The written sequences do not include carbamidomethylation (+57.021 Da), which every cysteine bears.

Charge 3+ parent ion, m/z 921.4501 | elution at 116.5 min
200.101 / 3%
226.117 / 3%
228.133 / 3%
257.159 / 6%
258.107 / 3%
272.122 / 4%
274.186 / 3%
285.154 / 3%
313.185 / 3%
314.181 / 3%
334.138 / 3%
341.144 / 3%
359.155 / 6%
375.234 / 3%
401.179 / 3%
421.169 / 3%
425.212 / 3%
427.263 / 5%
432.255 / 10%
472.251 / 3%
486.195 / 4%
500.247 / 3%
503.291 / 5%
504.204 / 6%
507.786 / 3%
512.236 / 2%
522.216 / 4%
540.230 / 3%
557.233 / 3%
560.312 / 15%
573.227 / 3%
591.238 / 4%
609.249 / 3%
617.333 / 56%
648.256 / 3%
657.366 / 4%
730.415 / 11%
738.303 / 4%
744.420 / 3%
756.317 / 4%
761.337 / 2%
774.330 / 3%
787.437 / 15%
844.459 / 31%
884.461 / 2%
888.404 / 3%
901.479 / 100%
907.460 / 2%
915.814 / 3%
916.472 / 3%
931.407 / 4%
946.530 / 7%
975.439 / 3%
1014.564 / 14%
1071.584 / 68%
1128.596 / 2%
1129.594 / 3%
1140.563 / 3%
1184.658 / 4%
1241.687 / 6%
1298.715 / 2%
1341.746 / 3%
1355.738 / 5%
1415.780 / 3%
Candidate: TSTSYSFR[Deamidated]SSSGGTGGGIGLGGGLGGAGTVR - fairly confident, 90%
Calculated monoisotopic mass: 2761.3267 Da | Matched intensity: 80% | Bonds covered: 19 of 30 | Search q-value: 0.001 | Taxon: Sparus aurata | Neutral mass: 2761.328 Da
Fragment ions:
901.479	y11
1071.584	y13
617.333	y7
844.459	y10
560.312	y6
787.437	y9
1014.564	y12
730.415	y8
432.255	y4
359.155	b4-H2O
257.159	y2-NH3
1241.687	y15
1355.738	y17
503.291	y5
522.216	b5-H2O
272.122	b3-H2O
931.407	b8
1184.658	y14
756.317	b7-H2O
285.154	int(GGGI)
228.133	int(GGI)
375.234	y3
774.330	b7
609.249	b6-H2O
274.186	y2
507.786	y12++
540.230	b5
916.472	y23++
512.236	a5
884.461	y11-NH3
1298.715	y16
907.460	y23-H2O++

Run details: Taxonomy: Sparus aurata. Sample conditions: material: skin mucus; treatment: hypoxia. The digest was prepared with trypsin. Acquired on Q Exactive.